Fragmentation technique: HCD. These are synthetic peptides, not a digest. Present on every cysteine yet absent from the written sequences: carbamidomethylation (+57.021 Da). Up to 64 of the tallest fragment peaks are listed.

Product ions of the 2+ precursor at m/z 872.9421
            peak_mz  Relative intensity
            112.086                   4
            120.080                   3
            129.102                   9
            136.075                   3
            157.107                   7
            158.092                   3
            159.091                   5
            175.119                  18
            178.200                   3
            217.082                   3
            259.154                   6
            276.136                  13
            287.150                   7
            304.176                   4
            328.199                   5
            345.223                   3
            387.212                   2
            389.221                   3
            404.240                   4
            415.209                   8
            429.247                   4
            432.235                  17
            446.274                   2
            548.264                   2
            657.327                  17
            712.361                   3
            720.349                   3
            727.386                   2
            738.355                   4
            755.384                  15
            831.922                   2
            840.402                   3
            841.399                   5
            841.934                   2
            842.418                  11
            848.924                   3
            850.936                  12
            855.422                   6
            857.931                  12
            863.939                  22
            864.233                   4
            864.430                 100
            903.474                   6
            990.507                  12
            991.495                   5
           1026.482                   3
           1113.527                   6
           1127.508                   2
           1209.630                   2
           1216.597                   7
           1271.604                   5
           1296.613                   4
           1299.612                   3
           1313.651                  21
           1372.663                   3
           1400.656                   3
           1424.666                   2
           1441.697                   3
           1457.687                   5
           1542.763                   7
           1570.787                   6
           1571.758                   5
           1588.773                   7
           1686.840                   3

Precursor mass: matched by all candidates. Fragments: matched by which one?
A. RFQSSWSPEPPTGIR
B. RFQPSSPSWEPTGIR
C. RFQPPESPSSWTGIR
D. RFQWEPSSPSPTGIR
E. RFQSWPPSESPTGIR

Result: C, RFQPPESPSSWTGIR.

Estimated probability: 0.99
Peak labels: 864.430 is precursor-NH3^2+, 863.939 is precursor-H2O^2+, 1313.651 is y12, 175.119 is y1, 432.235 is b3, 657.327 is y12^2+, 755.384 is b6, 276.136 is int(FQ), 990.507 is y9, 842.418 is b7, 415.209 is b3-NH3, 1588.773 is y14, 1216.597 is y11, 287.150 is b2-NH3, 157.107 is y1-H2O, 1542.763 is a14, 1113.527 is b10, 903.474 is y8, 1570.787 is b14, 1571.758 is y14-NH3, 328.199 is y3-NH3, 1457.687 is b13, 159.091 is Imm-W, 304.176 is b2, 1296.613 is y12-NH3, 112.086 is Imm-R-NH3, 738.355 is b6-NH3, 429.247 is y4-NH3, 404.240 is a3, 1400.656 is b12, 1372.663 is a12, 1299.612 is b11, 158.092 is y1-NH3, 1441.697 is y13, 720.349 is b13-H2O^2+, 120.080 is Imm-F, 345.223 is y3, 217.082 is int(ES), 712.361 is y13-H2O^2+, 1424.666 is y13-NH3, 548.264 is b10-H2O^2+, 446.274 is y4, 727.386 is a6